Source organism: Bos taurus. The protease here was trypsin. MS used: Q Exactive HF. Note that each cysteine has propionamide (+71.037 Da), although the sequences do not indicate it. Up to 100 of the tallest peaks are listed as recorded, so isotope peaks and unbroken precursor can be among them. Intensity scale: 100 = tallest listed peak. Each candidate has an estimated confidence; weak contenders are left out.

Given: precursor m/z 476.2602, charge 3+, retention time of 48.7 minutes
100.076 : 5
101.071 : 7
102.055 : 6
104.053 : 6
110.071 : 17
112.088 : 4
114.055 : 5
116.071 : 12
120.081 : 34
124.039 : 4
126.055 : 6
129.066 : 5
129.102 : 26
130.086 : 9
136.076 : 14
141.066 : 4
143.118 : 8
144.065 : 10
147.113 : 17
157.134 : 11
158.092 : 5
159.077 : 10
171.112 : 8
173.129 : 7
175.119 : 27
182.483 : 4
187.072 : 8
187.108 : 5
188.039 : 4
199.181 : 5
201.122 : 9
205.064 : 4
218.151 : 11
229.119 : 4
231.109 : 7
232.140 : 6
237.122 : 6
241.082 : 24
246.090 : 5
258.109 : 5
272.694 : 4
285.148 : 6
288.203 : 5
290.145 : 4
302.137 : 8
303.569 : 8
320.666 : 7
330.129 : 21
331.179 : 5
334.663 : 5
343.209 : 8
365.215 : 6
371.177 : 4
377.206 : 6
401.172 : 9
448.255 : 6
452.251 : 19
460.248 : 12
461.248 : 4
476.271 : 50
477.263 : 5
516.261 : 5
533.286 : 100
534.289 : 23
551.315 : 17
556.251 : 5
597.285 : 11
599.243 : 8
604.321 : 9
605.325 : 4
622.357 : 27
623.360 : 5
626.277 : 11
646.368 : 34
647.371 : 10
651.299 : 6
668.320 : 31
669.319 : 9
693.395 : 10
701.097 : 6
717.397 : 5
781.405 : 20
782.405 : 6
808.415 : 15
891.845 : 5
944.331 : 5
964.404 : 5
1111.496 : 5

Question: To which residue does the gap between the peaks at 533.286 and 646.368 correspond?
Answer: A residue mass of 113.084, that of leucine or isoleucine (L/I), matches the observed gap of 113.082.

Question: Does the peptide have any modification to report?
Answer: Yes, the peptide bears oxidation on M2.

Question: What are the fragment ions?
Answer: {"175.119": "y1", "288.203": "y2", "533.286": "y5", "646.368": "y6", "597.285": "b5", "668.320": "b6", "334.663": "b6(2+)", "781.405": "b7", "158.092": "y1-NH3", "516.261": "y5-NH3", "604.321": "b6-CH4SO", "651.299": "b6-NH3", "246.090": "internal-GGM", "101.071": "imm. Q", "104.053": "imm. M", "110.071": "imm. H", "112.088": "imm. R-NH3", "534.289": "y5 13C", "605.325": "b6-CH4SO 13C", "647.371": "y6 13C", "669.319": "b6 13C", "782.405": "b7 13C"}

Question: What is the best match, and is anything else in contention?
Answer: LM(ox)HQAALLGGMIR - near certain, 99%